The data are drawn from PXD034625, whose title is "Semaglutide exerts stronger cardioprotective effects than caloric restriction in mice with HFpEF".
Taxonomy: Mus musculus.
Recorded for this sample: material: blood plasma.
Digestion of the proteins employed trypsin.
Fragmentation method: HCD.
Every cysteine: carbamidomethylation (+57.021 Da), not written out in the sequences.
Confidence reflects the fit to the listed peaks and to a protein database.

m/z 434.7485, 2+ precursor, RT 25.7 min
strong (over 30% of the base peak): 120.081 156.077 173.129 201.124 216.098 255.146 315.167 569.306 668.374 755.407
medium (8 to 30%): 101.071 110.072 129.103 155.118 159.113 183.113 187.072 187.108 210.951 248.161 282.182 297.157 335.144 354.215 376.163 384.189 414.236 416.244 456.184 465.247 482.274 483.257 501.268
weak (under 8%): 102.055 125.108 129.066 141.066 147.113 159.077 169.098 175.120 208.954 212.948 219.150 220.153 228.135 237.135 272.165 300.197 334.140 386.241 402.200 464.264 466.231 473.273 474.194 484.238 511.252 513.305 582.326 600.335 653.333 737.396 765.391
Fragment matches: imm Q 101.071; imm H 110.072; y1 156.077; SV-CO internal 159.113; SV-H2O internal 169.098; a2 173.129; b2-H2O 183.113; SV internal 187.108; b2 201.124; SQ internal 216.098; QV internal 228.135; y2-H2O 237.135; y2 255.146; b3-H2O 282.182; VSQ-H2O internal 297.157; VSQ internal 315.167; y3 354.215; SVSQ internal 402.200; VSQV internal 414.236; y4-H2O 464.264; y4-NH3 465.247; y4 482.274; y5 569.306; y6 668.374; y7-H2O 737.396; y7 755.407
Candidates:
  LSVSQVVH | 99%
Modifications: none
Chemical formula: C38H65N11O12
Calculated mass: 867.4814 Da
Precursor mass error: +1.2 ppm
Explained intensity: 67%
Backbone bonds with an ion: 7 of 7
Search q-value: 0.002
Termini: one end was not made by the enzyme
Residues the ladder does not order: none